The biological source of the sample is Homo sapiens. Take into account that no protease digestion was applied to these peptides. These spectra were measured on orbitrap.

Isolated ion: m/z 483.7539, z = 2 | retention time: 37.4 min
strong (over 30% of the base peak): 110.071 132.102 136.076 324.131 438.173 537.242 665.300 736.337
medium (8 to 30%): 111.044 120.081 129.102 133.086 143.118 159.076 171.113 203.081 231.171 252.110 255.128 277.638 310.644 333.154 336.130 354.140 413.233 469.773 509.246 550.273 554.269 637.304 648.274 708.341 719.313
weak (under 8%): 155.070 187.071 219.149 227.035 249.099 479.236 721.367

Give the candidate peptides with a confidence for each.
DAHNVQAVI [high]

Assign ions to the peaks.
{"132.102": "y_1", "231.171": "y_2", "187.071": "b_2", "324.131": "b_3", "438.173": "b_4", "537.242": "b_5", "665.300": "b_6", "333.154": "b_6++", "736.337": "b_7", "648.274": "b_6-NH3", "719.313": "b_7-NH3", "159.076": "a_2", "509.246": "a_5", "637.304": "a_6", "708.341": "a_7", "143.118": "int AV-CO", "171.113": "int AV", "252.110": "int HN", "479.236": "int HNVQ", "110.071": "immonium H"}

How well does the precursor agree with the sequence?
m/z (calc) = 483.7538; error = +0.2 ppm.

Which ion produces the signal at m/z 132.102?
m/z 132.102 corresponds to y_1, i.e. the last residue (I), charge 1+.

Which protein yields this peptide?
Centrosomal protein of 95 kDa (CEP95, Q96GE4), residues 61 to 69.

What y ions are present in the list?
y1 and y2.